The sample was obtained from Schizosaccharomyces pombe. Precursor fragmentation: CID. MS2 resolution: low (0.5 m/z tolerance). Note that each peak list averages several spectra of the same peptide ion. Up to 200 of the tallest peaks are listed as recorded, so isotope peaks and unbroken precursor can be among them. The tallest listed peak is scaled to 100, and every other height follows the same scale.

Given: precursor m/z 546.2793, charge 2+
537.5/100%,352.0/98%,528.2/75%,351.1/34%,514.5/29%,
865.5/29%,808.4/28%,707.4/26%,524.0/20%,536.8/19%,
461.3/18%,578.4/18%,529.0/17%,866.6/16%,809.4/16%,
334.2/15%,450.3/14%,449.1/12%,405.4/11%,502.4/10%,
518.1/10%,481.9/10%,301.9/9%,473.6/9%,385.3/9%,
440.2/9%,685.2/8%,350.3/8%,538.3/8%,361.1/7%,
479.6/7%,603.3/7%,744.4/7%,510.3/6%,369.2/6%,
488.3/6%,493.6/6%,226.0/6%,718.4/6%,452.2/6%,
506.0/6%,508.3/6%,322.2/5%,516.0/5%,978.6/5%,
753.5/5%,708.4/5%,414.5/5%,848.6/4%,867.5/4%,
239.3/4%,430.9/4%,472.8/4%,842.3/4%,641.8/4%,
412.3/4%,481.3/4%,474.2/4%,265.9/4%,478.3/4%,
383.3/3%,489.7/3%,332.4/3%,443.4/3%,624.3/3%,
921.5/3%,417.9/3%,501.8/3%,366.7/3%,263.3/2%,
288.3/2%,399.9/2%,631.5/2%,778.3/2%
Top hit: IGLTEQQM(+15.99)R (near certain)
Modifications: oxidation on M8
Elemental formula: C44H78N14O16S
Share of listed intensity explained: 32%
Backbone bonds with an ion: 7 of 8
Order not shown by the fragments: M8-R9
Ions assigned: 322.2 -> y2; 385.3 -> b4; 450.3 -> y3; 461.3 -> y7 2+; 514.5 -> b5; 537.5 -> precursor-H2O 2+; 578.4 -> y4; 707.4 -> y5; 708.4 -> y5 iso1; 753.5 -> b7-NH3; 808.4 -> y6; 809.4 -> y6 iso1; 921.5 -> y7; 978.6 -> y8